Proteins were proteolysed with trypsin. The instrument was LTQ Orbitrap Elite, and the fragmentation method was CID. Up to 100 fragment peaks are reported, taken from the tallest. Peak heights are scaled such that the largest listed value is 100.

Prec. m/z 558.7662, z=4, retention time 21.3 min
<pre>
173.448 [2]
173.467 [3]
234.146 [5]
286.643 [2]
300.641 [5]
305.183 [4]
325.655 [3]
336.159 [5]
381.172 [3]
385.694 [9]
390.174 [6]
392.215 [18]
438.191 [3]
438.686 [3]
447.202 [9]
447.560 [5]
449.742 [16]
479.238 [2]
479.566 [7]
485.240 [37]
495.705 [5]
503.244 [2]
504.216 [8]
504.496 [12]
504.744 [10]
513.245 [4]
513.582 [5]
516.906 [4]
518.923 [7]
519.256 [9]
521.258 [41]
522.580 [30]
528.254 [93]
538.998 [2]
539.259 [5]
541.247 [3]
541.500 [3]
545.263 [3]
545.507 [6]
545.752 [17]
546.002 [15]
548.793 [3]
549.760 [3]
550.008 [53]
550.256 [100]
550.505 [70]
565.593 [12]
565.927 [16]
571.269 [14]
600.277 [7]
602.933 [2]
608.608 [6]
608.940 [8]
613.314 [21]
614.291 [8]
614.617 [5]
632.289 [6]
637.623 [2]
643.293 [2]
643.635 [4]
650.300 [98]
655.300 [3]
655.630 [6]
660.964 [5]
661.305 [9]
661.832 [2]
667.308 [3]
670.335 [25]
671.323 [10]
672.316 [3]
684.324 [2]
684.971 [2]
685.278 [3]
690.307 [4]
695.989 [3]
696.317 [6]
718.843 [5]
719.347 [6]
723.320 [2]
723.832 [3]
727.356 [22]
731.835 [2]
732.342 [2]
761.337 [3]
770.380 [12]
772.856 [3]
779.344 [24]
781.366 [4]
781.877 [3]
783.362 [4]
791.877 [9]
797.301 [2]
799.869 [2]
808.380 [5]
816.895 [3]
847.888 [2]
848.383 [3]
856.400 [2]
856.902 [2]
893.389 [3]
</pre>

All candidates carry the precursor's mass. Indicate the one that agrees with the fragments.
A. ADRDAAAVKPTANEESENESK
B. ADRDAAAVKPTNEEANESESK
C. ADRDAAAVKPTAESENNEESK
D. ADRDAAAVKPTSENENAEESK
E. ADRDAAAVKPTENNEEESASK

Best fit: E
Tally of matched b and y ions: 14 for A, 17 for B, 14 for C, 15 for D and 31 for E.

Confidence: almost certain, 99%
Ion assignments: y2 (234.146), b6 2+ (300.641), y3 (305.183), y6 2+ (325.655), b7 2+ (336.159), y7-H2O 2+ (381.172), b8 2+ (385.694), y7 2+ (390.174), y4 (392.215), y8-H2O 2+ (438.191), y8-NH3 2+ (438.686), y8 2+ (447.202), b9 2+ (449.742), b14 3+ (485.240), y9-NH3 2+ (495.705), y5-H2O (503.244), y9 2+ (504.216), y5 (521.258), b15 3+ (528.254), b11 2+ (548.793), b16 3+ (571.269), b6 (600.277), b12 2+ (613.314), y6-H2O (632.289), b18 3+ (643.293), y6 (650.300), b13 2+ (670.335), int(PTENNE) (685.278), b20 3+ (695.989), b14-NH3 2+ (718.843), b14-NH3 2+ isotope (719.347), y13-NH3 2+ (723.320), b14 2+ (727.356), y13 2+ (731.835), y13 2+ isotope (732.342), y7-H2O (761.337), b8 (770.380), y14-NH3 2+ (772.856), y7 (779.344), y14 2+ (781.366), b15-NH3 2+ (783.362), b15 2+ (791.877), y15-NH3 2+ (808.380), y15 2+ (816.895), b16-NH3 2+ (847.888), b16-NH3 2+ isotope (848.383), b16 2+ (856.400), b16 2+ isotope (856.902), y8 (893.389)